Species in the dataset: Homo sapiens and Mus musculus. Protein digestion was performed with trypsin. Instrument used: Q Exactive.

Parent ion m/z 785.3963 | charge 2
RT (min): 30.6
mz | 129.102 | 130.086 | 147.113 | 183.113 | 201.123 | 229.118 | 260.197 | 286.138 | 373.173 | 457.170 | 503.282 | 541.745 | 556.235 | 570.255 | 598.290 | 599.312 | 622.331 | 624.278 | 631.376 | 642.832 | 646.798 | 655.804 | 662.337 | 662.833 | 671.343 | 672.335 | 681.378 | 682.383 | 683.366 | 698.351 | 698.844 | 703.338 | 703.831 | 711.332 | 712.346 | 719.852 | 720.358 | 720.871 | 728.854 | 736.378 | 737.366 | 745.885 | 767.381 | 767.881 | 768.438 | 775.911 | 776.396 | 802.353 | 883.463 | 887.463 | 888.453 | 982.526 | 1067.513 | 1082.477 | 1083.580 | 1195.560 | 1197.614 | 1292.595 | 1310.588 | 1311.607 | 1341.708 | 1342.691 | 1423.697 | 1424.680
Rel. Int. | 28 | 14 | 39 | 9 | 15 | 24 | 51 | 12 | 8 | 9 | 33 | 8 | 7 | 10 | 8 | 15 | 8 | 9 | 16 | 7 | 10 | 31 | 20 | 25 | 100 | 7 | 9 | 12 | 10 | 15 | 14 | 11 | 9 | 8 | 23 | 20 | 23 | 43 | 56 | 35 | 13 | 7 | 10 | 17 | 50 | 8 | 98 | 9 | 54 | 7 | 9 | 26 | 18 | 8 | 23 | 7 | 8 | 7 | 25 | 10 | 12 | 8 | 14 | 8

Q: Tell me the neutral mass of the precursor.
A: Computed: 1568.778 Da. Method: (m/z − 1.00728) × 2.

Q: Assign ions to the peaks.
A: 129.102 y1-H2O+, 130.086 y1-NH3+, 147.113 y1+, 201.123 a2+, 229.118 b2+, 260.197 y2+, 286.138 b3+, 373.173 b4+, 503.282 y4+, 570.255 b6-H2O+, 599.312 y10++, 631.376 y5+, 642.832 y11++, 646.798 b12-H2O++, 655.804 b12++, 662.337 y12-H2O++, 662.833 y12-NH3++, 671.343 y12++, 703.338 b13-H2O++, 703.831 b13-NH3++, 712.346 b13++, 719.852 y13-H2O++, 720.358 y13-H2O++ isotope, 728.854 y13++, 768.438 y6+, 776.396 precursor-H2O++, 802.353 b8+, 883.463 y7+, 982.526 y8+, 1067.513 b10+, 1083.580 y9+, 1197.614 y10+, 1292.595 b12-H2O+, 1310.588 b12+, 1423.697 b13+

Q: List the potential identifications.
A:
1) IDGSNTVDHKNEIK, confident

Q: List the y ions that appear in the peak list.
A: y1, y2, y4, y5, y6, y7, y8, y9, y10, y11, y12 and y13.

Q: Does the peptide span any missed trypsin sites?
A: 1 missed, following K10.

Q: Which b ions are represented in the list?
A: b2, b3, b4, b8, b10, b12 and b13.